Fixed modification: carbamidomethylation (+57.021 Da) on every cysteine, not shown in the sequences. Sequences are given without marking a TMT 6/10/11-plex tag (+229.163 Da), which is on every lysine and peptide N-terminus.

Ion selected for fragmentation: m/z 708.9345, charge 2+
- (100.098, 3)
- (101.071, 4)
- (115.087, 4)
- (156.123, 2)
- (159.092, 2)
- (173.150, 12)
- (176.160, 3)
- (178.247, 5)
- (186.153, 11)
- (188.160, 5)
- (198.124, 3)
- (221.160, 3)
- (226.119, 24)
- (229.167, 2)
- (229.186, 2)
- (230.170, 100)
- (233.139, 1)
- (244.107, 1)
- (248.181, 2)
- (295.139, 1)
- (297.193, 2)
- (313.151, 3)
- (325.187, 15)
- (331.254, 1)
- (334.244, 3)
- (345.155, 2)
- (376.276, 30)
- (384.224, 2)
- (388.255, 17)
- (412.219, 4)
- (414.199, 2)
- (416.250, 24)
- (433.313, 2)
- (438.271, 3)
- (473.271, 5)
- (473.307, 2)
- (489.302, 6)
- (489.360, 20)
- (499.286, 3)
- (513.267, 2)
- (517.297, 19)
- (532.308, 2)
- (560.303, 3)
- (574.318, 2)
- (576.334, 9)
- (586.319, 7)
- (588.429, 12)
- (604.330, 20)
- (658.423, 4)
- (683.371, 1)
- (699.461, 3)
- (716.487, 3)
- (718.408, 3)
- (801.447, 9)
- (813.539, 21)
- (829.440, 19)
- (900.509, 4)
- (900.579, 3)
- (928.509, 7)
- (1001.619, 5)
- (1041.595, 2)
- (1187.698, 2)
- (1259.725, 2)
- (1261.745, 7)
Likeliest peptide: WTSPQVIK
ID confidence: 0.99
Monoisotopic mass: 1415.8542 Da
Backbone bonds with an ion: 7 of 7
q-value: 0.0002
Species: Homo sapiens
Neutral mass: 1415.854 Da
Order taken from the database: none
Peak assignments: 230.170: tag ion; 376.276: y1; 416.250: b1; 226.119: internal PQ; 813.539: y5; 489.360: y2; 604.330: b3; 829.440: b5; 517.297: b2; 388.255: a1; 325.187: internal PQV; 588.429: y3; 576.334: a3; 801.447: a5; 586.319: b3-H2O; 928.509: b6; 489.302: a2; 1001.619: y7; 101.071: Imm-Q; 900.509: a6; 412.219: internal SPQV; 198.124: internal PQ-CO; 499.286: b2-H2O; 716.487: y4; 313.151: internal SPQ; 900.579: y6; 438.271: internal PQVI; 699.461: y4-NH3; 1041.595: b7; 414.199: internal TSPQ; 159.092: Imm-W; 683.371: b4-H2O; 295.139: internal SPQ-H2O

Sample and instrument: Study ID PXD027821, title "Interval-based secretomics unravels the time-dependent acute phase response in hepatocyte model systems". The sample under study is from Homo sapiens. Proteins were proteolysed with trypsin. Measurements were performed with Q Exactive as the instrument.